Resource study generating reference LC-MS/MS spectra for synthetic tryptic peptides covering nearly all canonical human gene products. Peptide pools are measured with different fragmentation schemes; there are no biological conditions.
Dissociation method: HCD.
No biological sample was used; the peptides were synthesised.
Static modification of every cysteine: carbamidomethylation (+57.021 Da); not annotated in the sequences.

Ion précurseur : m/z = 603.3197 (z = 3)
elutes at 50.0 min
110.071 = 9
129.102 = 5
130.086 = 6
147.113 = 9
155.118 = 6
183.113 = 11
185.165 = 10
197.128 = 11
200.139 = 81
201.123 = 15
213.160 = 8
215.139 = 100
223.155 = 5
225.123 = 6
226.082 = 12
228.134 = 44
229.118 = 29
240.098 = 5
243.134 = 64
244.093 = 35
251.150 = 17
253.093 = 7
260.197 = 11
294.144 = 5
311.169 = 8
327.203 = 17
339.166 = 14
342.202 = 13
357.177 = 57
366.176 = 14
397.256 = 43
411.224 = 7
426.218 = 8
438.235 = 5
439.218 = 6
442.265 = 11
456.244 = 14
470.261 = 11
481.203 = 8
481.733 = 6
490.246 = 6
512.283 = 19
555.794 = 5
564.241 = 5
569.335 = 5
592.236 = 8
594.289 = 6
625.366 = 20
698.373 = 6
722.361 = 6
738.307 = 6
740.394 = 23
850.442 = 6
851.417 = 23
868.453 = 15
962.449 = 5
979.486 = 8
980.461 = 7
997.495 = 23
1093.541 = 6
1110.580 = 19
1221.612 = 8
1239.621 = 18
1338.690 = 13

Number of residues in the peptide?
The peptide has 15 residues.

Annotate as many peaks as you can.
imm(H) 110.071, y1-H2O 129.102, y1-NH3 130.086, y1 147.113, internal-IV-CO 185.165, internal-NI-CO 200.139, internal-VE-CO 201.123, internal-IV 213.160, a2 215.139, internal-HL-CO 223.155, b2-H2O 225.123, internal-EN-H2O 226.082, internal-NI 228.134, internal-VE 229.118, b2 243.134, internal-EN 244.093, internal-HL 251.150, internal-DH 253.093, y2 260.197, internal-NIV 327.203, b3-H2O 339.166, internal-IVE 342.202, b3 357.177, internal-LDH 366.176, y3 397.256, y7-NH3++ 426.218, a4 442.265, internal-ENIV 456.244, b4 470.261, internal-DLDH 481.203, y8-H2O++ 490.246, y4 512.283, y9++ 555.794, b5 569.335, y5 625.366, b6 698.373, y6 740.394, y7-H2O 850.442, y7 868.453, y8-H2O 979.486, y8-NH3 980.461, y8 997.495, y9 1110.580, y10-H2O 1221.612, y10 1239.621, y11 1338.690

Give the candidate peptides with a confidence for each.
- LENIVELEQDLDHLK [0.99]

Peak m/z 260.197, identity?
m/z 260.197 is due to y2, that is, the last 2 residues (LK), charge 1+.

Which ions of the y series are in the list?
y1, y2, y3, y4, y5, y6, y7, y8, y9, y10 and y11.